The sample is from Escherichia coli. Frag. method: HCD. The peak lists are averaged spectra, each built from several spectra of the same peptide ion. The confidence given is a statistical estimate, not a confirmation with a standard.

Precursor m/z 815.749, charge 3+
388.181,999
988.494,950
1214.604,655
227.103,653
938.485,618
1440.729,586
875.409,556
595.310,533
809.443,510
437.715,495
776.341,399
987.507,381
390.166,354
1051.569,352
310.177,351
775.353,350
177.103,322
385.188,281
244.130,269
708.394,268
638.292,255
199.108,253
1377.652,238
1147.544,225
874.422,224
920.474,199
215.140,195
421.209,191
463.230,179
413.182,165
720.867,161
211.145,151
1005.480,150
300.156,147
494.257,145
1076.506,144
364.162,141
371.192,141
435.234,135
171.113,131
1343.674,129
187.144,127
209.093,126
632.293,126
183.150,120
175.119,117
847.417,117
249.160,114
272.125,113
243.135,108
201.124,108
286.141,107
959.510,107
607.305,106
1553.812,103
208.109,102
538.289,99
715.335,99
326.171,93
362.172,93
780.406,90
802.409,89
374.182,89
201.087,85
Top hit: QPGFPEHVLPEYLETLGVEYK [high]
Intensity explained: 76%
Matched peaks:
388.181,999 "b_7-H2O++"
988.494,950 "b_9-NH3"
1214.604,655 "none"
227.103,653 "int PE"
938.485,618 "y_8"
1440.729,586 "y_12"
875.409,556 "b_8-NH3"
595.310,533 "y_5"
809.443,510 "y_7"
437.715,495 "b_8-H2O++"
776.341,399 "b_7-NH3"
987.507,381 "b_9-H2O"
390.166,354 "int PEY"
1051.569,352 "y_9"
310.177,351 "y_2"
775.353,350 "b_7-H2O"
177.103,322 "none"
385.188,281 "none"
244.130,269 "none"
708.394,268 "y_6"
638.292,255 "b_6-H2O"
199.108,253 "int PE-CO"
1377.652,238 "b_12-NH3"
1147.544,225 "none"
874.422,224 "b_8-H2O"
920.474,199 "y_8-H2O"
215.140,195 "int TL"
421.209,191 "y_3-H2O"
463.230,179 "int PEHV"
413.182,165 "b_4-NH3"
720.867,161 "y_12++"
211.145,151 "int LP"
1005.480,150 "none"
300.156,147 "none"
494.257,145 "b_9-H2O++"
1076.506,144 "none"
364.162,141 "int PEH"
371.192,141 "none"
435.234,135 "none"
171.113,131 "int LG"
1343.674,129 "y_11"
187.144,127 "int TL-CO"
209.093,126 "b_2-NH3"
632.293,126 "int PEYLE"
183.150,120 "int LP-CO"
175.119,117 "none"
847.417,117 "none"
249.160,114 "none"
272.125,113 "none"
243.135,108 "int LE"
201.124,108 "none"
286.141,107 "int GVE"
959.510,107 "none"
607.305,106 "b_11-H2O++"
1553.812,103 "y_13"
208.109,102 "b_2-H2O"
538.289,99 "y_4"
715.335,99 "none"
326.171,93 "none"
362.172,93 "none"
780.406,90 "none"
802.409,89 "none"
374.182,89 "none"
201.087,85 "none"